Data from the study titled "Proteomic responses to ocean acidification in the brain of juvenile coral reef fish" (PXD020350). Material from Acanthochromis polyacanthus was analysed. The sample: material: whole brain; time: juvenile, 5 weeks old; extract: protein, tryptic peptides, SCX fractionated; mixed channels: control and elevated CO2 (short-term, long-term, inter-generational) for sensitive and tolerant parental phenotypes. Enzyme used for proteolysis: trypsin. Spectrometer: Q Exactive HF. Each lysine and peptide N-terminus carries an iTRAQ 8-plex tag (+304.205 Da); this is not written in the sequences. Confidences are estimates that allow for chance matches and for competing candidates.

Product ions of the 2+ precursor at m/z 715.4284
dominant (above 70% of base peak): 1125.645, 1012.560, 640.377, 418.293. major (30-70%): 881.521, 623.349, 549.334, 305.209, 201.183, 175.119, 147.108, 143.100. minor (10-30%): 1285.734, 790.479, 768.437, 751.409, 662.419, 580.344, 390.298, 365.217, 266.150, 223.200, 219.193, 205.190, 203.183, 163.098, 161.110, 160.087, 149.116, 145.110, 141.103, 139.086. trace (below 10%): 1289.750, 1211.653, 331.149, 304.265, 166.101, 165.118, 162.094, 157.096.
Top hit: IMLQPPAVTR
P(correct): 99%
Alternatives: none
PTMs: only the fixed ones
Elemental formula: C57[13C]7H112N17[15N]O16S
Monoisotopic mass: 1428.8430 Da
Mass error: -0.5 ppm
Bond coverage: 5 of 9
From protein: Transporter (A0A3Q1GGB9)
Residues: 567-576
Species: Acanthochromis polyacanthus
Observed mass: 1428.842 Da
Order not fixed by the main ion series: P5-T9
Annotation: y1 175.119, internal-PPA 266.150, internal-PPAV 365.217, a1 390.298, b1 418.293, b2 549.334, y6-NH3 623.349, y6 640.377, b3 662.419, y7-NH3 751.409, y7 768.437, b4 790.479, y8 881.521, y9 1012.560